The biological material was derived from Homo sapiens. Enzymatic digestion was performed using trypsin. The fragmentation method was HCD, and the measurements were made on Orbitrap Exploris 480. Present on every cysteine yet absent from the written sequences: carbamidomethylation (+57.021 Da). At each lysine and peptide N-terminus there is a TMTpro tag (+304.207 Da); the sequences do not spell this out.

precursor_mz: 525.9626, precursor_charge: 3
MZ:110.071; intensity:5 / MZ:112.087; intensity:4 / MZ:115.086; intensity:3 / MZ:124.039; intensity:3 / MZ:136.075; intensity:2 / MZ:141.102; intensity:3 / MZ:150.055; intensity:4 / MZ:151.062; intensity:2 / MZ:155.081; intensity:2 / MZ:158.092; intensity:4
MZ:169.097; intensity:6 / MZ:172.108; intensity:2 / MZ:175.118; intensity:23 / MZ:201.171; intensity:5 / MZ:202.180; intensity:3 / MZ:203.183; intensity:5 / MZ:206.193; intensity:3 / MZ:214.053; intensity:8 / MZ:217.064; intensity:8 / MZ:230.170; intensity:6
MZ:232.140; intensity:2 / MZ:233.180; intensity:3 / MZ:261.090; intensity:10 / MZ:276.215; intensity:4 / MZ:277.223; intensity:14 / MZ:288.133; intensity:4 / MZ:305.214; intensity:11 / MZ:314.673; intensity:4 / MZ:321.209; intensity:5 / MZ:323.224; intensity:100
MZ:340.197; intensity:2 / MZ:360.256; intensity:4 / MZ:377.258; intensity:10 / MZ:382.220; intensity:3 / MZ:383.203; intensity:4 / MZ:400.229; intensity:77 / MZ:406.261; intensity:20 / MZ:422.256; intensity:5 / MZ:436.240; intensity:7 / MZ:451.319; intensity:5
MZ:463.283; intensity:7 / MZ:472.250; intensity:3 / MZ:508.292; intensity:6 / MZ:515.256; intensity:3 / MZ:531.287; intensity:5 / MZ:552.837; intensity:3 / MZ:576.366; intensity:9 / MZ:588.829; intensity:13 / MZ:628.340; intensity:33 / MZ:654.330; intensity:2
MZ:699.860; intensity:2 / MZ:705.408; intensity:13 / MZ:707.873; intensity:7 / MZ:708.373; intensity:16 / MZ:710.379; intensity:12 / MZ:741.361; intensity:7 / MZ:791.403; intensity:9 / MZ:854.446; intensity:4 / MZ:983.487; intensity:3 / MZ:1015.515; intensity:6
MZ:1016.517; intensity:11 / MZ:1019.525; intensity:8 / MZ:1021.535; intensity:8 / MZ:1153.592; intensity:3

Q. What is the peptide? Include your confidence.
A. TGLELSRDPAGR
Match probability: 0.99

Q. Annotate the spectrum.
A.
112.09 imm(R-NH3)
158.09 y(1)-NH3
175.12 y(1)
232.14 y(2)
305.21 tag ion
382.22 y(4)-H2O
383.20 y(4)-NH3
400.23 y(4)
406.26 b(1)
436.24 y(8)++
463.28 b(2)
472.25 internal-LSRD
515.26 y(5)
576.37 b(3)
588.83 b(8)++
654.33 y(6)-NH3
705.41 b(4)
741.36 y(7)-NH3
854.45 y(8)-NH3
983.49 y(9)-NH3
1153.59 y(11)-NH3

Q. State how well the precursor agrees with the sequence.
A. By calculation the m/z is 525.9640, which means an error of -2.6 ppm.

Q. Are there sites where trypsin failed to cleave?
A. Count: 1. Location: after R7.